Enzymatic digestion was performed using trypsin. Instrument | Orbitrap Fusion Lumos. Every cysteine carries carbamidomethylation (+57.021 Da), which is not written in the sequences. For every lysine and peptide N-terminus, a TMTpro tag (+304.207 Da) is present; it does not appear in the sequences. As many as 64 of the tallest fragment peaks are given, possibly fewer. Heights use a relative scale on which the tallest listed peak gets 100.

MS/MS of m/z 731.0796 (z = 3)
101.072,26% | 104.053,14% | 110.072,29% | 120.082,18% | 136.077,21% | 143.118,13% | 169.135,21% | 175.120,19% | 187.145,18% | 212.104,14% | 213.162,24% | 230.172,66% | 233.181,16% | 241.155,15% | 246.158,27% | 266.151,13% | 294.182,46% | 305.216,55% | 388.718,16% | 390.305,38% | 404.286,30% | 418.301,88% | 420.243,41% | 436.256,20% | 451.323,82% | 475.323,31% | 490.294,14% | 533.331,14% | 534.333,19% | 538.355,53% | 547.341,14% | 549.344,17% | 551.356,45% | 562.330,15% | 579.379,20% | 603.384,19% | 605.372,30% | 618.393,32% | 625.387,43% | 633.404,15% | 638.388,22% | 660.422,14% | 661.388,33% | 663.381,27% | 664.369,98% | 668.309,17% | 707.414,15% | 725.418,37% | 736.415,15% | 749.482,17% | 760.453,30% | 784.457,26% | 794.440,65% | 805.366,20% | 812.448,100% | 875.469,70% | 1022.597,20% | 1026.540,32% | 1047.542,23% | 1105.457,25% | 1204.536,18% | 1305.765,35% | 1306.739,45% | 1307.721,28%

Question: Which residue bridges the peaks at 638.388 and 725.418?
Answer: Observed difference: 87.030. Matching residue: serine (S). Residue mass: 87.032.

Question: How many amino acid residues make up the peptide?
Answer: Peptide length = 15 residues.

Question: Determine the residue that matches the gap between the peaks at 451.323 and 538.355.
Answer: For a gap of 87.032, the match is serine (S), with residue mass 87.032.

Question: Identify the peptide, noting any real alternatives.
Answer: IGYSSPLTLSDQSSK - 99%

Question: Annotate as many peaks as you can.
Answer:
101.072: imm Q
136.077: imm Y
305.216: intact tag
390.305: a1
418.301: b1
451.323: y1
475.323: b2
538.355: y2
625.387: y3
638.388: b3
707.414: b4-18
725.418: b4
736.415: y4-17
784.457: a5
794.440: b5-18
812.448: b5
1022.597: b7